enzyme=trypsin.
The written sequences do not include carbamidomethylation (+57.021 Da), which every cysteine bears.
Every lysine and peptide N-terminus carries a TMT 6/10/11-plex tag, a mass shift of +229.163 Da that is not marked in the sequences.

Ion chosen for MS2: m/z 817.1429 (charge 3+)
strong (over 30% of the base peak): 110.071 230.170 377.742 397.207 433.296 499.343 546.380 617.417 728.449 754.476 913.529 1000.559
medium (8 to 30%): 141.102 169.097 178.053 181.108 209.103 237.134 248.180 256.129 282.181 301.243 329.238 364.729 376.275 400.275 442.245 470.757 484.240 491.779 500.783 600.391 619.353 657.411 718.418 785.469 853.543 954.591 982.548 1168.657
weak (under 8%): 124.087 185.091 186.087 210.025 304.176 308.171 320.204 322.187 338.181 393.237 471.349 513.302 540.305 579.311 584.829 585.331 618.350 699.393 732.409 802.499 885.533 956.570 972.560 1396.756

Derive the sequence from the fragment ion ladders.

The precursor appears at m/z 817.1429 with charge 3+; its neutral mass is 2448.407 Da.

y series | from C-terminus | start H2O + H+ (19.018):
y1 376.275: +357.257 = K(+229.16)
y2 433.296: +57.021 = G
y3 546.380: +113.084 = L/I
y4 617.417: +71.037 = A
y5 754.476: +137.059 = H
y6 853.543: +99.067 = V
y7 954.591: +101.048 = T
Delta mass, final y ion to intact peptide (MH+): 1494.82 = a gap, not read here

Beginning at a proton (1.007), read the b ions from the N-terminus:
b1 329.238: +328.231 = V with the terminal +229.16
b2 400.275: +71.037 = A
b3 499.343: +99.068 = V
b4 600.391: +101.048 = T
b5 657.411: +57.020 = G
b6 728.449: +71.038 = A
b7 785.469: +57.020 = G
b8 913.529: +128.060 = Q
b9 1000.559: +87.030 = S
b11 1168.657: +168.098 = a gap, perhaps A + P
b13 1396.756: +228.099 = a gap, perhaps D + L/I, or E + V, or M + P, or N + N

From b 1396.756, y 954.591 and the neutral mass: 99.07 = V

So far the sequence reads VAVTGAGQS{168.098}{228.099}VTVHALGK, with masses in place of the unread parts. I and L are not distinguished.

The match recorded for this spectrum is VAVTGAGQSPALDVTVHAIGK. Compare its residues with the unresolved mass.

Gap 168.098 -> PA (168.090)
Gap 228.099 -> LD (228.111)
Its calculated mass is 2448.411 Da, and the precursor gives 2448.407.

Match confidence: confident
Fragment assignments:
  617.417 y4
  546.380 y3
  433.296 y2
  754.476 y5
  110.071 imm H
  230.170 cleaved tag
  397.207 int(PALD)
  1000.559 b9
  913.529 b8
  499.343 b3
  728.449 b6
  377.742 y5^2+
  400.275 b2
  209.103 int(HA)
  657.411 b5
  329.238 b1
  376.275 y1
  785.469 b7
  600.391 b4
  169.097 int(PA)
  853.543 y6
  954.591 y7
  1168.657 b11
  982.548 b9-18
  301.243 a1
  256.129 int(SPA)
  282.181 int(PAL)
  141.102 int(PA-28)
  237.134 int(VH)
  181.108 int(HA-28)
  186.087 int(GQ)
  308.171 int(VHA)
  885.533 a8
  338.181 int(TVH)
  322.187 int(HAI)
  1396.756 b13
  972.560 a9
  471.349 a3
  185.091 int(SP)